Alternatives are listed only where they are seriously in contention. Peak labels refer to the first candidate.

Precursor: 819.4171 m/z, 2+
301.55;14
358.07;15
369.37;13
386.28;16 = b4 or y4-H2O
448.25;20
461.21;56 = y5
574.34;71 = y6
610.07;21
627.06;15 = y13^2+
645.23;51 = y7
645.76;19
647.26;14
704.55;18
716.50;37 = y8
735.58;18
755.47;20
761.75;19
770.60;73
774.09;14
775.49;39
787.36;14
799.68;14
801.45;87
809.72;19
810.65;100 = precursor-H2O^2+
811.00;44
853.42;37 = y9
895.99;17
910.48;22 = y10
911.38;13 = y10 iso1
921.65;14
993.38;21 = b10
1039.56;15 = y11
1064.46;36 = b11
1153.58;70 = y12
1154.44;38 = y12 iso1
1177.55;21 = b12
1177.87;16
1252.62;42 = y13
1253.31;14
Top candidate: VSAQVNEGHAAIGATGR
Chance of being right: 99%
Backbone bonds with an ion: 9 of 16

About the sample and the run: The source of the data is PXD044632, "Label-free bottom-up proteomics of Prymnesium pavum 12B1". The sample was taken from Prymnesium parvum. Sample conditions: strain: 12B1; material: lyophilized cell pellet; extract: tryptic peptides (urea/SDS lysate). The proteins were cleaved with trypsin. Which instrument and fragmentation? Orbitrap Fusion and CID. Low-resolution MS/MS; allow 0.5 m/z on fragment masses.